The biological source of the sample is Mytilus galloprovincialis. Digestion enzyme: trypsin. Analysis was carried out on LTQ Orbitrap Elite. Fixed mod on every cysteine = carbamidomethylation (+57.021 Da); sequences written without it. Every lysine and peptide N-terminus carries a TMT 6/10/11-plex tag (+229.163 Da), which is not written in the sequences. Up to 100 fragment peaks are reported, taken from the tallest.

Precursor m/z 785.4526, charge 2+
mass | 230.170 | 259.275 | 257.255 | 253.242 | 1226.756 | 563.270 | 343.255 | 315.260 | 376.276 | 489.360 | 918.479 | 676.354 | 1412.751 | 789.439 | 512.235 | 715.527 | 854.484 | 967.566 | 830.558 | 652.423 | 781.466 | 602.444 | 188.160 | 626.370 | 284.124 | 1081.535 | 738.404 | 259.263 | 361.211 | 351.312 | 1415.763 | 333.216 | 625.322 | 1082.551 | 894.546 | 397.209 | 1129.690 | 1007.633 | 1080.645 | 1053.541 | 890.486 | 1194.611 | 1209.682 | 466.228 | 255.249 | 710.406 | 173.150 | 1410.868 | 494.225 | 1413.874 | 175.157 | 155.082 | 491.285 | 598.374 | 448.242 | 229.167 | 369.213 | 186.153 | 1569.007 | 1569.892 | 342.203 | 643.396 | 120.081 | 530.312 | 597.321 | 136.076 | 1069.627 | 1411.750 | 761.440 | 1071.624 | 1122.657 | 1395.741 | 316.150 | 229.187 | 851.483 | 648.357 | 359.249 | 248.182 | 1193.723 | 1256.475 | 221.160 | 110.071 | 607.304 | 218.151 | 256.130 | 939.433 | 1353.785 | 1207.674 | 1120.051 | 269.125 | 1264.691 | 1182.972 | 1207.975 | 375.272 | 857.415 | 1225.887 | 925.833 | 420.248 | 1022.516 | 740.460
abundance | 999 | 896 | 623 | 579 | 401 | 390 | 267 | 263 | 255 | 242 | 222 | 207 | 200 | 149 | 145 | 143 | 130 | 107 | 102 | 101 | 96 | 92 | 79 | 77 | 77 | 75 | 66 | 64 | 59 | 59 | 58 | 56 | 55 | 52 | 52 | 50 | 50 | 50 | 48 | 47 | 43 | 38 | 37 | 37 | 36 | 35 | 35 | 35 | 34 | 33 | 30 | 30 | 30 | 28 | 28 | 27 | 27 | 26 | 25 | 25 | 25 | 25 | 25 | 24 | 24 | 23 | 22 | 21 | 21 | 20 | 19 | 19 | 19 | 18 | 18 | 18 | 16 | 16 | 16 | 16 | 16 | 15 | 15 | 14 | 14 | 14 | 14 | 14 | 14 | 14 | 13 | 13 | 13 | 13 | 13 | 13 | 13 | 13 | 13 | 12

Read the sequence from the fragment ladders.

The uncharged mass of the precursor at m/z 785.4526 (2+) is 1568.891 Da.

y ions read from the C-terminal end; the starting point is water plus a proton (19.018):
y1 376.276: +357.258 = K(+229.16)
y2 489.360: +113.084 = L/I
y3 652.423: +163.063 = Y
y4 781.466: +129.043 = E
y5 894.546: +113.080 = L/I
y6 1007.633: +113.087 = L/I
y7 1122.657: +115.024 = D
y8 1209.682: +87.025 = S
The last y ion falls 360.22 short of MH+, which corresponds to M with the terminal +229.16

b series, reading in from the N-terminus, initial value a proton (1.007):
b1 361.211: +360.204 = M with the terminal +229.16
b2 448.242: +87.031 = S
b3 563.270: +115.028 = D
b4 676.354: +113.084 = L/I
b5 789.439: +113.085 = L/I
b6 918.479: +129.040 = E
b7 1081.535: +163.056 = Y
Spacing between the final b ion and MH+ minus water: 470.35 = tentatively K(+229.16) + L/I, order unknown

The assignment is MSDLIEYLK, and calculation gives its mass as 1568.889 Da. Telling L from I takes more than these masses.

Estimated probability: 99%
Assignments: immonium Y (136.076) | whole tag (230.170) | int. SDL (316.150) | a1 (333.216) | int. DLI (342.203) | y1-NH3 (359.249) | b1 (361.211) | y1 (376.276) | a2 (420.248) | b2 (448.242) | y2 (489.360) | b3 (563.270) | a4 (648.357) | y3 (652.423) | b4 (676.354) | a5 (761.440) | y4 (781.466) | b5 (789.439) | a6 (890.486) | y5 (894.546) | b6 (918.479) | y6 (1007.633) | b7 (1081.535) | y7 (1122.657) | y8 (1209.682) | precursor (1569.892)
Probably mixed in: LPGEIDLILK (2+, m/z 785.01): y3 (602.444) | b4 (626.370) | y4 (715.527) | y5 (830.558) | b6 (854.484) | b7 (967.566) | b8 (1080.645) | y9 (1226.756)